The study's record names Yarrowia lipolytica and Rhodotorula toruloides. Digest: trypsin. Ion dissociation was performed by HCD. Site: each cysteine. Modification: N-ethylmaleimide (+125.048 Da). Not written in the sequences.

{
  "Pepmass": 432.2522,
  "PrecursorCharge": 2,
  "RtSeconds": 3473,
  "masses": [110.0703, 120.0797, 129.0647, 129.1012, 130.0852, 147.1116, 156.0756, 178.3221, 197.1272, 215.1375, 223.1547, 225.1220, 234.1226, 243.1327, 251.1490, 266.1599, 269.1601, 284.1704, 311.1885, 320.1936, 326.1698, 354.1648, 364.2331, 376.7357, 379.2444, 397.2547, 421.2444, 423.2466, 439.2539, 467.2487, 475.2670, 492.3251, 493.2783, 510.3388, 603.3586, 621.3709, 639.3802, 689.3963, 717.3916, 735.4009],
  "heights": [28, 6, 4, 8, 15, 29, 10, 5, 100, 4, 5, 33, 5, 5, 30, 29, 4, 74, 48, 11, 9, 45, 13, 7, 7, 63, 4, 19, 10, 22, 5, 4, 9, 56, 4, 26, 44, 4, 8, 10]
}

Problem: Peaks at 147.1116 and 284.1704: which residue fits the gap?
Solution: A difference of 137.0588 is observed; it matches histidine (H), residue mass 137.0589.

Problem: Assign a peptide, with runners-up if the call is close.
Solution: (-17.03)-QLELLHK
Match confidence: 99%

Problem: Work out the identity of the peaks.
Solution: 147.1116 = y1, 284.1704 = y2, 397.2547 = y3, 510.3388 = y4, 639.3802 = y5, 320.1936 = y5 2+, 376.7357 = y6 2+, 225.1220 = b2, 354.1648 = b3, 467.2487 = b4, 717.3916 = b6, 129.1012 = y1-H2O, 130.0852 = y1-NH3, 266.1599 = y2-H2O, 379.2444 = y3-H2O, 492.3251 = y4-H2O, 621.3709 = y5-H2O, 311.1885 = y5-H2O 2+, 197.1272 = a2, 326.1698 = a3, 439.2539 = a4, 689.3963 = a6, 423.2466 = parent-H2O 2+, 215.1375 = internal LE-CO, 223.1547 = internal LH-CO, 243.1327 = internal LE, 251.1490 = internal LH, 364.2331 = internal LLH, 493.2783 = internal ELLH, 110.0703 = immonium H

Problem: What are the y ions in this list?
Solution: y1, y2, y3, y4, y5 and y6.

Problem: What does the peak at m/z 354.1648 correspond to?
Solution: m/z 354.1648 is b3: the first 3 residues (QLE), charge 1+.